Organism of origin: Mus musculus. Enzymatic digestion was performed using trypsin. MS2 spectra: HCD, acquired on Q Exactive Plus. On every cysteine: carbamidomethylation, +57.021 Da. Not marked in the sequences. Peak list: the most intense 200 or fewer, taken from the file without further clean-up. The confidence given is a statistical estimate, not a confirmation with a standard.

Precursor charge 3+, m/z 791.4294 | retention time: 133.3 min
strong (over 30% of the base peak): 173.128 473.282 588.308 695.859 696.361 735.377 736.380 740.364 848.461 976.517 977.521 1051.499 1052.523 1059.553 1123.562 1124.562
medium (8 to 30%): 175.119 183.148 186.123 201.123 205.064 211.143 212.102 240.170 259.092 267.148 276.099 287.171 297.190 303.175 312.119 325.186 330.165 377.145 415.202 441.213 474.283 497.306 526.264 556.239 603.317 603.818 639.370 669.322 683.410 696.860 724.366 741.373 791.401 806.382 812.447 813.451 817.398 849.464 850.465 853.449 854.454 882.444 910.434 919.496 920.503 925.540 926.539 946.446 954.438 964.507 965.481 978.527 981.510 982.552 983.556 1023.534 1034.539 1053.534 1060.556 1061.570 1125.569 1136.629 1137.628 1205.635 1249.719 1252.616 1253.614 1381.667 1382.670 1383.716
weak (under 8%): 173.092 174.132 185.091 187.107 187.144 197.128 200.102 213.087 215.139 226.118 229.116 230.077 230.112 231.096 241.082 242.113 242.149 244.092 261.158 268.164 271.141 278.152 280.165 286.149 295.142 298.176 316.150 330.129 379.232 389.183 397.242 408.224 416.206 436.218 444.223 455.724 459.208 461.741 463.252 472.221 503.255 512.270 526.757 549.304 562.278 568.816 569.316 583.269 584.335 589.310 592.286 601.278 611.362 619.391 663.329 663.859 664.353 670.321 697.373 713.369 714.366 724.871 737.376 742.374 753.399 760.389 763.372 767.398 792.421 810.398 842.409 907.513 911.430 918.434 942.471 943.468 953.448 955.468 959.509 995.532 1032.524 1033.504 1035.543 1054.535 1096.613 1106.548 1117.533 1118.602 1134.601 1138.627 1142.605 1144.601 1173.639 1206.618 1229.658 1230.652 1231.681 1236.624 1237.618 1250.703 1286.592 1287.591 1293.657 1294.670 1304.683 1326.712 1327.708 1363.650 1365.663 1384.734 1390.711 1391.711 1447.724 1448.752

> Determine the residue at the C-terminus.
Arginine, i.e. R.

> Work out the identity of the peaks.
y9 = 976.517, y6 = 735.377, y4 = 473.282, y7 = 848.461, y10 = 1123.562, int LS-CO = 173.128, y9 M+1 = 977.521, y13++ = 695.859, y10-CH4SO = 1059.553, y10 M+1 = 1124.562, y13++ M+1 = 696.361, y6 M+1 = 736.380, y5 = 588.308, b10 = 982.552, int LS = 201.123, y7 M+1 = 849.464, y10-CH4SO M+1 = 1060.556, b12 = 1136.629, y8 = 919.496, b8 = 812.447, y4 M+1 = 474.283, b12 M+1 = 1137.628, b9 = 925.540, y9 M+2 = 978.527, y1 = 175.119, y10 M+2 = 1125.569, b10 M+1 = 983.556, int GK = 186.123, b7 = 683.410, int PL-CO = 183.148, y13++ M+2 = 696.860, int GPG = 212.102, y7 M+2 = 850.465, y14++ = 724.366, int PGIM(+15.99) = 415.202, int PLSVEL = 639.370, y8 M+1 = 920.503, b5 = 497.306, int M(+15.99)G = 205.064, int PL = 211.143, b3 = 287.171, y20-H2O++ = 1034.539, int M(+15.99)GA = 276.099, b9 M+1 = 926.539, b13 = 1249.719, y2 = 303.175, b8 M+1 = 813.451, int LGPG = 325.186, int VE = 229.116, y12 = 1293.657, int LGP = 268.164, int PLS-H2O = 280.165, y14++ M+1 = 724.871, b12 M+2 = 1138.627, b6 = 584.335, int PLS = 298.176, y5 M+1 = 589.310, int IM(+15.99)GA = 389.183, y13 = 1390.711, y13-CH4SO M+1 = 1327.708, y11 = 1236.624, y12-CH4SO M+1 = 1230.652, int IQ = 242.149, b9-H2O = 907.513, y13 M+1 = 1391.711, y12-CH4SO = 1229.658, y13-CH4SO = 1326.712, y11 M+1 = 1237.618, int LS-CO M+1 = 174.132, y10++ = 562.278, y2-NH3 = 286.149, int PGIM(+15.99)G = 472.221, b12++ = 568.816, int SVE = 316.150, y12 M+1 = 1294.670, int PLSV = 397.242, y14 = 1447.724, int IF = 261.158, y13-CH4SO++ = 663.859, int SV = 187.107, b12++ M+1 = 569.316, int PGIM(+15.99) M+1 = 416.206

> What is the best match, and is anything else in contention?
TGKPLSVELGPGIM(+15.99)GAIFDGIQR
Confidence: almost certain, 99%

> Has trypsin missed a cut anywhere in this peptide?
No site was missed.